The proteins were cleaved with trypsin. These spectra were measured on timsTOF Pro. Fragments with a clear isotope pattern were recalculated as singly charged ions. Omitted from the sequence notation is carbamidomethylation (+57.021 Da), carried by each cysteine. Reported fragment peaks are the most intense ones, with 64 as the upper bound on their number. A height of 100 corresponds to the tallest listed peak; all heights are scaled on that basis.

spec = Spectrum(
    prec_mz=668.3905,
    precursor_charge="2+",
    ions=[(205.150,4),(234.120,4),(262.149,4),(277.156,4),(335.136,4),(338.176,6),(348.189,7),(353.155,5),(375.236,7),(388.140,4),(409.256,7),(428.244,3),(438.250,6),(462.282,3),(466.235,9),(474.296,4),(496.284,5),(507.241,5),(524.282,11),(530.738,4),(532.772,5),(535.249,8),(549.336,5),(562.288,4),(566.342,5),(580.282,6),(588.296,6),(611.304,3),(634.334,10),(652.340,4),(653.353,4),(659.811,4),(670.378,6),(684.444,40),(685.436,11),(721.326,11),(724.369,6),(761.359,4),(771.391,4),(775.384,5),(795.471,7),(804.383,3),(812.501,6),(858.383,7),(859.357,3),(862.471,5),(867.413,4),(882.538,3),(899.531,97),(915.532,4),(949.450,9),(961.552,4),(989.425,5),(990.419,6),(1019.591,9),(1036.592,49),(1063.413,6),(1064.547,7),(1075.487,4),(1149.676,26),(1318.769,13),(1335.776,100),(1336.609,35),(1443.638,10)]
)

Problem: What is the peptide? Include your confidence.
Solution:
1) SVLHSQPIVSIR [secure, 99%]

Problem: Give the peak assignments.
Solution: 353.155: internal-HSQ; 375.236: y3; 524.282: b5; 566.342: y10-H2O 2+; 634.334: b6-H2O; 652.340: b6; 684.444: y6; 795.471: y7-NH3; 812.501: y7; 862.471: b8; 899.531: y8; 961.552: b9; 1036.592: y9; 1149.676: y10; 1335.776: p

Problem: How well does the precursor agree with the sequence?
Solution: Expected m/z 668.3908; deviation -0.4 ppm.